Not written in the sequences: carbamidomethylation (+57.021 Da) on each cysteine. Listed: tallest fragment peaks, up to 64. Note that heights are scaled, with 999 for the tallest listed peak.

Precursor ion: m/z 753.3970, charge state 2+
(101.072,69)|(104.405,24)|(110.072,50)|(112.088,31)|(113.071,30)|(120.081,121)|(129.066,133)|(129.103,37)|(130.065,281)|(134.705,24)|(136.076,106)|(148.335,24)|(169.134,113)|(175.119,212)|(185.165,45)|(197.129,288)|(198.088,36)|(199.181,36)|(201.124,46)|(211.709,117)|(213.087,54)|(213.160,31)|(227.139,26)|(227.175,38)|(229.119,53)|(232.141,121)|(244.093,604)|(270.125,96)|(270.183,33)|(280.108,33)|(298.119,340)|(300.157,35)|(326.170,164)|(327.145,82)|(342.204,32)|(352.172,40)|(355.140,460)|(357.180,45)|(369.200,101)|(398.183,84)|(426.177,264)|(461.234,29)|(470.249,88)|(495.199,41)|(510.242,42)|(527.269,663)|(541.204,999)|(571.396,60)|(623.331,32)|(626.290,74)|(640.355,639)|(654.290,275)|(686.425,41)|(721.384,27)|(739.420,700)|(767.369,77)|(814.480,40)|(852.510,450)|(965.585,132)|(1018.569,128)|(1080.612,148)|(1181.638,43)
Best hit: [Gln->pyro-Glu]-QWGADLLVIGTHGR
How sure: 0.99
Elemental formula: C68H104N20O19; Monoisotopic mass: 1504.7787 Da; Intensity explained: 80%; Bond coverage: 12 of 13; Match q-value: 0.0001; Organism: Cupriavidus necator; Residues the ladder does not order: Q1-W2
Assignments: 101.072 immonium Q | 110.072 immonium H | 112.088 immonium R-NH3 | 129.066 internal-GA | 175.119 y1 | 185.165 internal-LV-CO | 199.181 internal-LL-CO | 201.124 internal-DL-CO | 213.160 internal-LV | 227.175 internal-LL | 229.119 internal-DL | 232.141 y2 | 244.093 internal-GAD | 270.125 a2 | 270.183 internal-VIG | 280.108 b2-H2O | 298.119 b2 | 300.157 internal-ADL | 327.145 a3 | 342.204 internal-DLL | 352.172 y3-NH3 | 355.140 b3 | 357.180 internal-GADL | 369.200 y3 | 398.183 a4 | 426.177 b4 | 470.249 y4 | 510.242 y5-NH3 | 527.269 y5 | 541.204 b5 | 623.331 y6-NH3 | 626.290 a6 | 640.355 y6 | 654.290 b6 | 739.420 y7 | 767.369 b7 | 852.510 y8 | 965.585 y9 | 1080.612 y10

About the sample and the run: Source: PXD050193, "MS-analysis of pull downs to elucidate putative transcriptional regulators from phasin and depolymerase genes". Source organism: Cupriavidus necator H16. Sample details: strain: Re2058/pCB113 (derived from H16); material: promoter pull-down eluate from crude protein extract; medium: mineral salts medium with canola oil and urea; treatment: promoter DNA pull-down. Protease for the digest: trypsin. What were the spectra measured on? Q Exactive HF. These are deconvoluted peaks, so an ion of higher charge, the precursor included, can appear at its 1+ m/z.